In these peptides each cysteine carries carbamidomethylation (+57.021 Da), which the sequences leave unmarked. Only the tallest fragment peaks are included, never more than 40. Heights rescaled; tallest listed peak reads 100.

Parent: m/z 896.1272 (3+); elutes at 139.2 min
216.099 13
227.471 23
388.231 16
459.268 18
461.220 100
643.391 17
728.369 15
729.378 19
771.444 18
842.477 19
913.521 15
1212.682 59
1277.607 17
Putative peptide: AGWSVGDLNLVEANEAFAAQAIAVNR
Estimated probability: 60%
Could also be: another sequence or form (40%)
Observed mass: 2685.360 Da
Ion assignments: [(388.23, "y3"), (459.27, "y4"), (643.39, "y6"), (771.44, "y7"), (842.48, "y8"), (913.52, "y9")]

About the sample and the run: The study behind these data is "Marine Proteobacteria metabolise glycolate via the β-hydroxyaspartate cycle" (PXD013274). The sample material stems from Paracoccus denitrificans PD1222. Conditions of this sample: strain: PD1222; material: cells; time: mid-exponential phase; extract: SDS lysate, tryptic peptides (SP3). Protease for the digest: trypsin. Spectra were acquired on Q Exactive.